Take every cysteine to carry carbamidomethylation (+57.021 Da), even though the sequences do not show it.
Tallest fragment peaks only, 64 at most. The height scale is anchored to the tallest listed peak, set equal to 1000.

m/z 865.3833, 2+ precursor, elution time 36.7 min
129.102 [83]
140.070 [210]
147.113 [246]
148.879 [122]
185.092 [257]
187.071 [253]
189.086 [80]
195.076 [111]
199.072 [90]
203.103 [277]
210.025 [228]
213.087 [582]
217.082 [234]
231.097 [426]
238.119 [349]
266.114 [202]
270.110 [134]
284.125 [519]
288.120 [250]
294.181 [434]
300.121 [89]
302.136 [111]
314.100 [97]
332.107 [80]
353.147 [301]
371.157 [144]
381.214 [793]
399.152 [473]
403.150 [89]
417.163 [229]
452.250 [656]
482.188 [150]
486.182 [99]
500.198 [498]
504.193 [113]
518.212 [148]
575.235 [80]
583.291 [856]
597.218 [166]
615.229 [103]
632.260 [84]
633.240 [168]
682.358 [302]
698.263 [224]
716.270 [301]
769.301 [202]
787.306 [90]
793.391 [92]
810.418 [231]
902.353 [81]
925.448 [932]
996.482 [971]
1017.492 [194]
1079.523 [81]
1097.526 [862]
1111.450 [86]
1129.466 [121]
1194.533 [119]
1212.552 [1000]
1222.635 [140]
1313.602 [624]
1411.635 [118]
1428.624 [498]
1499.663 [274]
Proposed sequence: ETADTDTADQVMASFK, confident, 99%
Precursor mass error: +0.5 ppm; Intensity explained: 79%; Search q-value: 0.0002; Precursor neutral mass: 1728.752 Da; Residues whose order the peaks leave open: E1-T2
Explained peaks:
y11: 1212.552
y9: 996.482
y8: 925.448
y10: 1097.526
y5: 583.291
y3: 381.214
y4: 452.250
y12: 1313.602
b2-H2O: 213.087
b3-H2O: 284.125
b5-H2O: 500.198
y13: 1428.624
b4-H2O: 399.152
y2: 294.181
b2: 231.097
y6: 682.358
b7-H2O: 716.270
a2: 203.103
y14: 1499.663
AD internal: 187.071
TAD internal: 288.120
y1: 147.113
DT internal: 217.082
y7: 810.418
b4: 417.163
b6: 633.240
b5: 518.212
TAD-H2O internal: 270.110
b11-H2O: 1129.466
y11-H2O: 1194.533
b3: 302.136
b6-H2O: 615.229
DTD-H2O internal: 314.100
y7-NH3: 793.391
DT-H2O internal: 199.072
b8-H2O: 787.306
y1-H2O: 129.102
y10-H2O: 1079.523
DT-CO internal: 189.086
DTD internal: 332.107

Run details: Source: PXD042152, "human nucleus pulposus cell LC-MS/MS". The sample was prepared from Homo sapiens. Experimental condition: material: nucleus pulposus cells; treatment: antibody immunoprecipitation; extract: co-immunoprecipitate, SDS-PAGE in-gel digest. The protease used was trypsin. The fragmentation method was HCD, and the measurements were made on Q Exactive.